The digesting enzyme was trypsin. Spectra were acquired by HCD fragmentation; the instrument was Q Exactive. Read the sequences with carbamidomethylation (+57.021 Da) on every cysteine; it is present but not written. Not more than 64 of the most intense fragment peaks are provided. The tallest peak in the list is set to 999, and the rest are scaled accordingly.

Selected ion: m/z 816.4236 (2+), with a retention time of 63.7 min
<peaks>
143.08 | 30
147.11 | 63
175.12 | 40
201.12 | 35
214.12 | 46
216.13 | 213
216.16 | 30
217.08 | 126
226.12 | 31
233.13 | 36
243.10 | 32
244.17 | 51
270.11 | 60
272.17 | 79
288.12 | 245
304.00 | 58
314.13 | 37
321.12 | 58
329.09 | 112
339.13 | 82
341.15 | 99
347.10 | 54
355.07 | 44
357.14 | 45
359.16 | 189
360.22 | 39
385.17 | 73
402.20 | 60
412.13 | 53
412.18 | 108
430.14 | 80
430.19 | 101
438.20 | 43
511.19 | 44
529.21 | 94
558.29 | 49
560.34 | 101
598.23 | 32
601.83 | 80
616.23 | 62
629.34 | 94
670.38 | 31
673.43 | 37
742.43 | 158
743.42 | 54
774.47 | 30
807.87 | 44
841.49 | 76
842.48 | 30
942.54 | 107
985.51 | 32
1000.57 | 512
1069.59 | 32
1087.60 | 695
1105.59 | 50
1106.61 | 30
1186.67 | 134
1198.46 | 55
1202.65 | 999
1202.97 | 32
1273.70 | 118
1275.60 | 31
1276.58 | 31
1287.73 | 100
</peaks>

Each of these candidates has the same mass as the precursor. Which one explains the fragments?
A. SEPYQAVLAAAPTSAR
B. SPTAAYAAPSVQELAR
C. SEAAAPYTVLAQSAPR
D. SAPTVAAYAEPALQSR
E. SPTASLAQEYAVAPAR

It is C, SEAAAPYTVLAQSAPR. Matched b and y ion counts: 3 for A, 1 for B, 15 for C, 1 for D and 1 for E.

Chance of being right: 99%
Peaks accounted for: y1 = 175.12, y2 = 272.17, y5 = 558.29, y6 = 629.34, y7 = 742.43, y8 = 841.49, y9 = 942.54, y10 = 1105.59, y11 = 1202.65, y11++ = 601.83, y12 = 1273.70, b2 = 217.08, b3 = 288.12, b4 = 359.16, b5 = 430.19, y10-H2O = 1087.60, b3-H2O = 270.11, b4-H2O = 341.15, b5-H2O = 412.18, a5 = 402.20, int. AA = 143.08, int. TV = 201.12, int. AAA = 214.12